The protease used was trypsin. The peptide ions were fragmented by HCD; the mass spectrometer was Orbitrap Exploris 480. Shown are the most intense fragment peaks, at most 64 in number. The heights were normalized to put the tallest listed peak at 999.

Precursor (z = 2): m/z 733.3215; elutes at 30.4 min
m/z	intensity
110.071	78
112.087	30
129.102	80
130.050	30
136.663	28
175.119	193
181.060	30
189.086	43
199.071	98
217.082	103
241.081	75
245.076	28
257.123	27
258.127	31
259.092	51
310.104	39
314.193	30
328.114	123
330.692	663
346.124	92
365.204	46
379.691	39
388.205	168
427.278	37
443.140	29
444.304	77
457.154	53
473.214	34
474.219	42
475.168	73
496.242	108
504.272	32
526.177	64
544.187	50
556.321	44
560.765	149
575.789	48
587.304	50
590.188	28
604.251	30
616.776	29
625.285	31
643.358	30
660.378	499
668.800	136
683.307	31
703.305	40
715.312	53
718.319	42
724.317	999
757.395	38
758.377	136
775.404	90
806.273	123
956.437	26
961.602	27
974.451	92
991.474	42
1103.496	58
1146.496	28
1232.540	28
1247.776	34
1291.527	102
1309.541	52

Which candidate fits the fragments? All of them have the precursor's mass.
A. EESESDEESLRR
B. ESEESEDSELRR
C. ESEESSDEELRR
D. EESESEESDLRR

Option B, ESEESEDSELRR. The counts of b and y ions that match are 12 for A, 15 for B, 11 for C and 12 for D.

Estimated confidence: high
Peak identities: 724.317 is precursor-H2O^2, 660.378 is y5, 175.119 is y1, 388.205 is y6^2, 560.765 is y9^2, 758.377 is y6-NH3, 668.800 is y11^2, 806.273 is b7, 328.114 is b3-H2O, 496.242 is y8^2, 217.082 is b2, 1291.527 is b11, 199.071 is b2-H2O, 974.451 is y8-NH3, 346.124 is b3, 775.404 is y6, 444.304 is y3, 241.081 is internal-EE-H2O, 475.168 is b4, 1103.496 is y9-NH3, 457.154 is b4-H2O, 259.092 is internal-EE, 544.187 is b5-H2O, 556.321 is y4-NH3, 189.086 is a2, 991.474 is y8, 379.691 is y6-NH3^2, 757.395 is y6-H2O, 427.278 is y3-NH3, 625.285 is y10^2, 314.193 is y2-NH3, 112.087 is imm. R-NH3, 616.776 is y10-NH3^2, 1232.540 is y10-NH3, 245.076 is internal-ED